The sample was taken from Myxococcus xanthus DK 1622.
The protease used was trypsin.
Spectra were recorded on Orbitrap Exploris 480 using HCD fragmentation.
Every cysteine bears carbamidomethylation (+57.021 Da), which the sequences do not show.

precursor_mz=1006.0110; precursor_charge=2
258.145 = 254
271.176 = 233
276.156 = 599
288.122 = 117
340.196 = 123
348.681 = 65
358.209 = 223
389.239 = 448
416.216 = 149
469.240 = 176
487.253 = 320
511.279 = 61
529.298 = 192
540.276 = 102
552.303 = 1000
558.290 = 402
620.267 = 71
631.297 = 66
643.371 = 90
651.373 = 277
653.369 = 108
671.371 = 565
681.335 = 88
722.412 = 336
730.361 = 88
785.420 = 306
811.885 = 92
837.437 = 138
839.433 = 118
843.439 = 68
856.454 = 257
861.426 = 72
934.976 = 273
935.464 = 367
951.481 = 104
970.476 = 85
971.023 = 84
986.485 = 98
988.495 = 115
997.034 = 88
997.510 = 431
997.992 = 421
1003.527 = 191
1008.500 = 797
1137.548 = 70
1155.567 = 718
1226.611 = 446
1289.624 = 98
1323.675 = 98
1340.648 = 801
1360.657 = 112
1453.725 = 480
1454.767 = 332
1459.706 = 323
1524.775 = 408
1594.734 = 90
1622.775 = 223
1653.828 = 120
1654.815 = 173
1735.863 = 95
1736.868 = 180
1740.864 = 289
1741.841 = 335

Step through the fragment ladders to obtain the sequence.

The precursor, m/z 1006.0110 with charge state 2+, has neutral mass 2010.007 Da.

Start at 19.018 (water plus a proton) and follow the y series from the C-terminus:
y2 276.156: +257.138 = a gap that may be E + K, or R + T (this step gives no order)
y3 389.239: +113.083 = L/I
y4 552.303: +163.064 = Y
y5 651.373: +99.070 = V
y6 722.412: +71.039 = A
y7 837.437: +115.025 = D
y8 951.481: +114.044 = N
y9 1008.500: +57.019 = G
y10 1155.567: +147.067 = F
y11 1226.611: +71.044 = A
y12 1340.648: +114.037 = N
y13 1453.725: +113.077 = L/I
y14 1524.775: +71.050 = A
y15 1653.828: +129.053 = E
y16 1740.864: +87.036 = S
From the end of the y ladder to the whole peptide (MH+): 270.15 = a gap that may be N + R (this step gives no order)

The b-ion series, read from the N-terminus, with a start of 1.007 (one proton):
b? 271.176: +270.169 = a stretch that the mass alone does not identify
b? 358.209: +87.033 = S
b? 487.253: +129.044 = E
b? 558.290: +71.037 = A
b? 671.371: +113.081 = L/I
b? 785.420: +114.049 = N
b? 856.454: +71.034 = A
b? 1003.527: +147.073 = F
b? 1289.624: +286.097 = a stretch that the mass alone does not identify
b? 1360.657: +71.033 = A
b? 1459.706: +99.049 = V
b? 1622.775: +163.069 = Y
b? 1735.863: +113.088 = L/I
Beyond the last b ion, up to the whole peptide (MH+, less water): 257.14 = a gap that may be E + K, or R + T (this step gives no order)

Result: {270.169}SEALNAFGNDAVYL{257.138}, incomplete where a mass is shown. L is written for L/I.

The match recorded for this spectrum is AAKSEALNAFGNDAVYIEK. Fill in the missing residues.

Gap 270.169 -> AAK (270.169)
Gap 257.138 -> EK (257.138)
The whole peptide comes to 2010.006 Da, against 2010.007 measured.

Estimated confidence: confident
Fragment annotation: 276.156: y2, 389.239: y3, 552.303: y4, 651.373: y5, 722.412: y6, 837.437: y7, 951.481: y8, 1008.500: y9, 1155.567: y10, 1226.611: y11, 1340.648: y12, 1453.725: y13, 1524.775: y14, 1653.828: y15, 1740.864: y16, 934.976: y17^2+, 970.476: y18^2+, 271.176: b3, 358.209: b4, 487.253: b5, 558.290: b6, 671.371: b7, 785.420: b8, 856.454: b9, 1003.527: b10, 1289.624: b13, 1360.657: b14, 1459.706: b15, 730.361: b15^2+, 1622.775: b16, 811.885: b16^2+, 1735.863: b17, 258.145: y2-H2O, 1137.548: y10-H2O, 340.196: b4-H2O, 469.240: b5-H2O, 540.276: b6-H2O, 653.369: b7-H2O, 839.433: b9-NH3, 986.485: b10-NH3, 997.510: prec-NH3^2+, 288.122: int. SEA, 416.216: int. AKSE, 1736.868: b17 13C